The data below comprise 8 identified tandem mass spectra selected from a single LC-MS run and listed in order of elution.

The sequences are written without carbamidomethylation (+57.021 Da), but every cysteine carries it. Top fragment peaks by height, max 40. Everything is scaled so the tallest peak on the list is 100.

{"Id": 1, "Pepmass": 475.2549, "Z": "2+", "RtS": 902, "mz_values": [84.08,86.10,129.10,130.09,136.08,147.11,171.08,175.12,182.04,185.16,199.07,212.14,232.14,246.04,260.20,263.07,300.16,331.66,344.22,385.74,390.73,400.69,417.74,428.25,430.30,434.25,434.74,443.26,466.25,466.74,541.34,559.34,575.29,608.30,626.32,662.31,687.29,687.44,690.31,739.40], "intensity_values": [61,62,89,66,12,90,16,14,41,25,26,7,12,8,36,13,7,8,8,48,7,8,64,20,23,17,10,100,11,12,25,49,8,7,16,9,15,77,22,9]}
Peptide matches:
  DM[Oxidation]KEGIIK | 99%
Modified residues: oxidation on M2 | Formula: C40H72N10O14S | Backbone bonds with an ion: 6 of 7
Assigned peaks: parent-CH4SO++ = 443.26; y1 = 147.11; y1-H2O = 129.10; y6 = 687.44; y1-NH3 = 130.09; y7++ = 417.74; imm(L/I) = 86.10; imm(K-NH3) = 84.08; y5 = 559.34; y7-CH4SO++ = 385.74; y2 = 260.20; b2-CH4SO = 199.07; y5-H2O = 541.34; y4 = 430.30; b6 = 690.31; internal KEGI = 428.25; b6-CH4SO = 626.32; b2 = 263.07; parent-NH3++ = 466.74; parent-H2O++ = 466.25; b7-CH4SO = 739.40; y6++ = 344.22; internal EGI = 300.16

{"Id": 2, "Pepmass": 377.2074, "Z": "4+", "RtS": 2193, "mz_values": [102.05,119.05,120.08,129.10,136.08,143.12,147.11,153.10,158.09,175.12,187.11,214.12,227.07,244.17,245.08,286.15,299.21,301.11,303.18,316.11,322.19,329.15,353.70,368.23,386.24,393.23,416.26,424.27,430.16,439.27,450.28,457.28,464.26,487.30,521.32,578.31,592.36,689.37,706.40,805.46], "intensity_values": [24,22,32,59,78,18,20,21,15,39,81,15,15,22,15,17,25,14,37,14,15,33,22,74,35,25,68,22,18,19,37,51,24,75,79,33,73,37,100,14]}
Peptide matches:
  KGISAEDVNAAFRK | 99%
Modified residues: none | Formula: C65H108N20O21 | Backbone bonds with an ion: 8 of 13
Assigned peaks: y6 = 706.40; y4 = 521.32; b4-H2O = 368.23; y5 = 592.36; y1-H2O = 129.10; b5 = 457.28; y3 = 450.28; b4 = 386.24; internal DVN = 329.15; imm(F) = 120.08; b3 = 299.21; imm(E) = 102.05; y6++ = 353.70; y1 = 147.11; b5-H2O = 439.27; internal ED = 245.08; internal VN = 214.12; internal ED-H2O = 227.07; internal AED = 316.11

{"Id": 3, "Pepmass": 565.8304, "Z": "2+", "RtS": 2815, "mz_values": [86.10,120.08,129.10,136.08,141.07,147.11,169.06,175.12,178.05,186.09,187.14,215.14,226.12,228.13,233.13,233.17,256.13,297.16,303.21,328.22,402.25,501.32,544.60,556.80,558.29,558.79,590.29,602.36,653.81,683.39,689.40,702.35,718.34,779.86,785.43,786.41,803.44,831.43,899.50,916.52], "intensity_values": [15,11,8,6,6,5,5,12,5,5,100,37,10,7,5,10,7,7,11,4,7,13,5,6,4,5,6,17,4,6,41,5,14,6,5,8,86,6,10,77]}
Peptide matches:
  TLLNSTVQVR | 99%
Modified residues: none | Formula: C48H87N15O16 | Backbone bonds with an ion: 7 of 9
Assigned peaks: a2 = 187.14; y7 = 803.44; y8 = 916.52; y6 = 689.40; b2 = 215.14; y5 = 602.36; imm(L/I) = 86.10; y4 = 501.32; y1 = 175.12; y8-NH3 = 899.50; y7-NH3 = 786.41; y3 = 402.25; internal LN = 228.13; y7-H2O = 785.43; b3 = 328.22

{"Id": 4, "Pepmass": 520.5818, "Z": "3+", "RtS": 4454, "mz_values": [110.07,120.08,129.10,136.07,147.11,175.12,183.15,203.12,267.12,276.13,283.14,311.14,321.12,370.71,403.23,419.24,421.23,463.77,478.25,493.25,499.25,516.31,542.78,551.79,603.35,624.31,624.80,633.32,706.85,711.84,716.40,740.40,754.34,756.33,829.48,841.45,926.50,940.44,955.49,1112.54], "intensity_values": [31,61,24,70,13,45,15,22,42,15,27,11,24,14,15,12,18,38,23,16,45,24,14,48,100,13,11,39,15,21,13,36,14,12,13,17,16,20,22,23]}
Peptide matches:
  M[Oxidation]FYFNTHSLLDR | 99%
Modified residues: oxidation on M1 | Formula: C71H102N18O20S | Backbone bonds with an ion: 10 of 11
Assigned peaks: y5 = 603.35; imm(Y) = 136.07; imm(F) = 120.08; y9++ = 551.79; parent-CH4SO+++ = 499.25; y1 = 175.12; a2 = 267.12; y10++ = 633.32; y6 = 740.40; imm(H) = 110.07; internal FY-CO = 283.14; y4 = 516.31; y8++ = 478.25; y8 = 955.49; y7++ = 421.23; y7 = 841.45; y3 = 403.23; y11++ = 706.85; y6++ = 370.71; y9-H2O++ = 542.78; y10-H2O++ = 624.31; b6-CH4SO = 756.33; y10-NH3++ = 624.80; internal FY = 311.14

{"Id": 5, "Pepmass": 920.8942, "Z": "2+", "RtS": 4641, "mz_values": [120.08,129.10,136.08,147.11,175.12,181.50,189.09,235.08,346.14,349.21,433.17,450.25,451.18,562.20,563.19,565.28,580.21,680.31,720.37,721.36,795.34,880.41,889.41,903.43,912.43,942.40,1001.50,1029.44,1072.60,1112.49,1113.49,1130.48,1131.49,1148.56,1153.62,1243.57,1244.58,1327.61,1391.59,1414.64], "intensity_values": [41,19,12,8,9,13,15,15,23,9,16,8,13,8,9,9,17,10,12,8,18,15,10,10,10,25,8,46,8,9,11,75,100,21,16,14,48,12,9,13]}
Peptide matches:
  DTFSM[Oxidation]ITSFDDDTTTK | 99%
Modified residues: oxidation on M5 | Formula: C77H117N17O33S | Backbone bonds with an ion: 11 of 15
Assigned peaks: y10 iso1 = 1131.49; y10 = 1130.48; y9 = 1029.44; imm(F) = 120.08; y8 = 942.40; b3-H2O = 346.14; y1-H2O = 129.10; y7 = 795.34; b5-H2O = 580.21; b4-H2O = 433.17; internal SM[Oxidation] = 235.08; a2 = 189.09; y11 = 1243.57; b4 = 451.18; y6 = 680.31; y3 = 349.21; y5 = 565.28; y1 = 147.11; y4 = 450.25

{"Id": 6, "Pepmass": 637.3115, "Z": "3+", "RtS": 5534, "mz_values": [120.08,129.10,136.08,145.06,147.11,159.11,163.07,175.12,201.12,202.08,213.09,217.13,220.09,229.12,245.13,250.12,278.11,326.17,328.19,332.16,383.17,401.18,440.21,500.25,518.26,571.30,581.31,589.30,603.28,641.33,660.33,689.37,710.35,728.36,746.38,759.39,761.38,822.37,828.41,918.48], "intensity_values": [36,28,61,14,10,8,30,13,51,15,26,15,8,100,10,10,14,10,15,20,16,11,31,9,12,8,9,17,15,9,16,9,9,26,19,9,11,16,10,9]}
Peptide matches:
  VEVPFSSVAATPDINYGSG | 90%
Modified residues: none | Formula: C85H128N20O30 | Backbone bonds with an ion: 6 of 18
Assigned peaks: b2 = 229.12; imm(Y) = 136.08; a2 = 201.12; imm(F) = 120.08; internal PDIN = 440.21; y2 = 163.07; b7-H2O = 728.36; internal PD = 213.09; internal PFS = 332.16; b7 = 746.38; internal PFSSVA = 589.30; y8 = 822.37; b3 = 328.19; y3-H2O = 202.08; internal PF-CO = 217.13; internal PDINY = 603.28; internal NY = 278.11; y2-H2O = 145.06; internal PFSSV = 518.26; internal PF = 245.13; internal EVP = 326.17; internal NY-CO = 250.12; b6-H2O = 641.33; y3 = 220.09

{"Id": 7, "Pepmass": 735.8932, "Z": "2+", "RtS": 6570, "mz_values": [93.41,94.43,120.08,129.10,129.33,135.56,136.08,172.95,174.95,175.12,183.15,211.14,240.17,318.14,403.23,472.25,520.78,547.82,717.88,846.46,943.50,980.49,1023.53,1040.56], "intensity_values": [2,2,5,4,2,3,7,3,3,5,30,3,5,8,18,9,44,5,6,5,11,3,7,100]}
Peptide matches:
  YGPIPPFLTYFR | 90%
Modified residues: none | Formula: C75H103N15O16 | Backbone bonds with an ion: 5 of 11
Assigned peaks: y8 = 1040.56; y8++ = 520.78; internal PI-CO = 183.15; y7 = 943.50; y7++ = 472.25; b3 = 318.14; imm(Y) = 136.08; y8-NH3 = 1023.53; imm(F) = 120.08; y6 = 846.46; y1 = 175.12; internal PI = 211.14

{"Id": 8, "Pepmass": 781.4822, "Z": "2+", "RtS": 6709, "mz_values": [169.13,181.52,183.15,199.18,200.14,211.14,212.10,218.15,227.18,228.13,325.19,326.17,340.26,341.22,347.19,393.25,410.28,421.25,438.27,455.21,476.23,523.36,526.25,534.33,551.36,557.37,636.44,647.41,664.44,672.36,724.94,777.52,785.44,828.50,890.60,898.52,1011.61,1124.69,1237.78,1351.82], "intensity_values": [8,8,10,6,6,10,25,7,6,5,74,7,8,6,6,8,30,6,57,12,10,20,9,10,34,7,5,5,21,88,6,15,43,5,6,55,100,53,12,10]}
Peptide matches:
  LPNLIILLPVEEAK | 99%
Modified residues: none | Formula: C74H128N16O20 | Backbone bonds with an ion: 11 of 13
Assigned peaks: y9 = 1011.61; y6 = 672.36; b3 = 325.19; b4 = 438.27; y8 = 898.52; y10 = 1124.69; y7 = 785.44; b5 = 551.36; a4 = 410.28; internal PN = 212.10; b6 = 664.44; a5 = 523.36; b7 = 777.52; y11 = 1237.78; internal PVEE = 455.21; y4 = 476.23; b2 = 211.14; a2 = 183.15; b5-NH3 = 534.33; y12 = 1351.82; internal PVEEA = 526.25; internal LII = 340.26; internal PVE = 326.17; y2 = 218.15; b4-NH3 = 421.25; b8 = 890.60; internal LI-CO = 199.18; y3 = 347.19; y2-H2O = 200.14; internal LI = 227.18; internal NLI = 341.22; y13++ = 724.94; internal NL = 228.13; a6 = 636.44; b6-NH3 = 647.41

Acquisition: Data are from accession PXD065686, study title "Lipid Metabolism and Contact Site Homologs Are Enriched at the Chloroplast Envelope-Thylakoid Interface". Material from Lathyrus oleraceus was analysed. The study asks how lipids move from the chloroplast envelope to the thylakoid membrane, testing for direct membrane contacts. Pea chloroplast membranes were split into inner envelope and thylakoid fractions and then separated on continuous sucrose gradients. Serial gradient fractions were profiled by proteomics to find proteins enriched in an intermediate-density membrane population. Enzyme used for proteolysis: trypsin. Instrument of acquisition: Orbitrap Eclipse.